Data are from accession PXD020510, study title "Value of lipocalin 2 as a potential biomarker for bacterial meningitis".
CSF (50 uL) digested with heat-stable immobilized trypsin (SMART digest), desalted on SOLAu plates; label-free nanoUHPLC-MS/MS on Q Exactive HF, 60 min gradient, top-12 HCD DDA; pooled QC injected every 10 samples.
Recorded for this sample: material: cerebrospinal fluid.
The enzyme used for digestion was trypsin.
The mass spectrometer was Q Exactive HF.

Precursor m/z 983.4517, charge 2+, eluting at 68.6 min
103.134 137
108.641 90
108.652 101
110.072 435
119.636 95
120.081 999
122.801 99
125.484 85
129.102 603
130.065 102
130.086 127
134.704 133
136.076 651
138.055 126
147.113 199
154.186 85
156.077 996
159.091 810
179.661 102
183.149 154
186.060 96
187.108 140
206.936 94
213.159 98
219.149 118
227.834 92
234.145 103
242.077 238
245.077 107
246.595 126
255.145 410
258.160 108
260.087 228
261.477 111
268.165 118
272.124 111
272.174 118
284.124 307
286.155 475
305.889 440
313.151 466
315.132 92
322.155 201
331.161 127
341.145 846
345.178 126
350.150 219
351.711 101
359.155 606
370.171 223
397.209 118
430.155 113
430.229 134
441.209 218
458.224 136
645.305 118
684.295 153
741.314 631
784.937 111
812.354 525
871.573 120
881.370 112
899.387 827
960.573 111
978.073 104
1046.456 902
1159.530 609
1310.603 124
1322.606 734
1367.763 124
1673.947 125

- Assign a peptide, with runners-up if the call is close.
  GDSVVWYLFSAGNEADVH 99%

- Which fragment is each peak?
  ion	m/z
Imm-H	110.072
Imm-F	120.081
Imm-Y	136.076
y1+	156.077
Imm-W	159.091
int SV	187.108
b3-H2O+	242.077
y2+	255.145
int VW-CO	258.160
b3+	260.087
int VW	286.155
int NEA	315.132
int WY-CO	322.155
a4+	331.161
b4-H2O+	341.145
int WY	350.150
b4+	359.155
y3+	370.171
int NEAD	430.155
a5+	430.229
y4+	441.209
b5+	458.224
y6+	684.295
y7+	741.314
y8+	812.354
y9-H2O+	881.370
y9+	899.387
y10+	1046.456
y11+	1159.530
y12+	1322.606

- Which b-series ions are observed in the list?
  b3, b4 and b5.